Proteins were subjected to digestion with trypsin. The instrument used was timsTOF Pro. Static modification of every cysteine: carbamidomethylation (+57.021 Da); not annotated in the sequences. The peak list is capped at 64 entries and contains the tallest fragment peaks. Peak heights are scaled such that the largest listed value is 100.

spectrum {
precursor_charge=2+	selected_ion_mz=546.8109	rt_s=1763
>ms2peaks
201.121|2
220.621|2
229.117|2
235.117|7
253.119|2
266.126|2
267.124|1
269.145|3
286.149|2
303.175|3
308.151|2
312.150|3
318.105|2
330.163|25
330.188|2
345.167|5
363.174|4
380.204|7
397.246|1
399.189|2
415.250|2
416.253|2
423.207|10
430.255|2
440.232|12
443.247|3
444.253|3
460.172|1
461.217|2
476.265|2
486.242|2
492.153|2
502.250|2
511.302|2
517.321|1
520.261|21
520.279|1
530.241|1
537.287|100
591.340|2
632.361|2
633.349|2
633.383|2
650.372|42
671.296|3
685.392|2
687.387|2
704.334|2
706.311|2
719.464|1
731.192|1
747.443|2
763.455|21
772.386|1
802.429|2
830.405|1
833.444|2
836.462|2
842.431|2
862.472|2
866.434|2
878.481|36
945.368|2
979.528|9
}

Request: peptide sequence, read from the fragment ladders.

The neutral mass of the precursor (m/z 546.8109, 2+) is 1091.607 Da.

We read the y series from the C-terminus, starting from water plus a proton (19.018):
y2 303.175: +284.157 = a gap that could be Q + R
y3 440.232: +137.057 = H
y4 537.287: +97.055 = P
y5 650.372: +113.085 = L/I
y6 763.455: +113.083 = L/I
y7 878.481: +115.026 = D
y8 979.528: +101.047 = T
The whole peptide (MH+) lies 113.09 above the last y ion, matching L/I

b series, N-terminal residue first, counted from a proton (1.007):
b ion 330.163: +329.156 = a stretch that the mass alone does not identify
b ion 443.247: +113.084 = L/I

Result: LTDLLPH[gap 284.157], incomplete where a mass is shown. L is written for L/I.

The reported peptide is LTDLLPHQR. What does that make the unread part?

The gap of 284.157 is QR, calculated 284.160.
Whole peptide: calculated 1091.609 Da, measured 1091.607.

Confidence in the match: 99%
Assigned peaks:
mz,ion
201.12,int. DL-CO
229.12,int. DL
235.12,int. PH
269.15,y(4)(2+)
286.15,y(2)-NH3
303.18,y(2)
312.15,b(3)-H2O
330.16,b(3)
363.17,int. PHQ
415.25,a(4)
423.21,y(3)-NH3
440.23,y(3)
443.25,b(4)
520.26,y(4)-NH3
537.29,y(4)
633.35,y(5)-NH3
650.37,y(5)
763.46,y(6)
878.48,y(7)
979.53,y(8)